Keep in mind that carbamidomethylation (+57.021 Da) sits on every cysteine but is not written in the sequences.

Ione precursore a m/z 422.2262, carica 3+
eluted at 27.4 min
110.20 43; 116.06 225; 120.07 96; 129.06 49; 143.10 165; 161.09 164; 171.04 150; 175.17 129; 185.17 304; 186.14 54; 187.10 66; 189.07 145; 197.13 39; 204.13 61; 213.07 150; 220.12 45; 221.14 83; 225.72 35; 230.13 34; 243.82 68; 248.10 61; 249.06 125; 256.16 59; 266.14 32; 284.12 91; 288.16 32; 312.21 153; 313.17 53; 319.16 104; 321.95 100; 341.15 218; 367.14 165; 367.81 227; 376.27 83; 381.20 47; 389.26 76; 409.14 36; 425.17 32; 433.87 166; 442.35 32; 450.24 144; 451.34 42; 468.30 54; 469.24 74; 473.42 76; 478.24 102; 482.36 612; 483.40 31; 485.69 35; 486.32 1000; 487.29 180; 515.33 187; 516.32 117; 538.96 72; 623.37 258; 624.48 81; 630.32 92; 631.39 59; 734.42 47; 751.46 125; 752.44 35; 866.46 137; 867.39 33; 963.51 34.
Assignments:
486.32 → y(4)
482.36 → y(8)^2
623.37 → y(5)
487.29 → y(4) iso1
433.87 → y(7)^2
161.09 → a(2)
312.21 → y(5)^2
171.04 → b(2)-18
189.07 → b(2)
866.46 → y(7)
175.17 → y(1)
751.46 → y(6)
321.95 → b(6)^2 or y(8)^3
284.12 → b(3)-18
376.27 → y(6)^2
624.48 → y(5) iso1
389.26 → y(3)
538.96 → y(9)^2
243.82 → y(4)^2
468.30 → y(4)-18
734.42 → y(6)-17
110.20 → immonium H
752.44 → y(6) iso1
963.51 → y(8)
867.39 → y(7) iso1
288.16 → y(2)
Potential peptides:
1) STLPDQHPTIR (99%)
Theoretical neutral mass: 1263.6571 Da; Mass error: -0.3 ppm; Share of listed intensity explained: 53%; Bonds covered: 9 of 10; Order not shown by the fragments: S1-T2

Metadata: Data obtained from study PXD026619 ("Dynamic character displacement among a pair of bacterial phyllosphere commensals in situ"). The study's record names Rhizobium sp. Leaf68 and Sphingomonas sp. Leaf257. Cleavage enzyme: trypsin. Instrument = Orbitrap Fusion; fragmentation = HCD. Expect fragment mass errors of up to 0.5 m/z.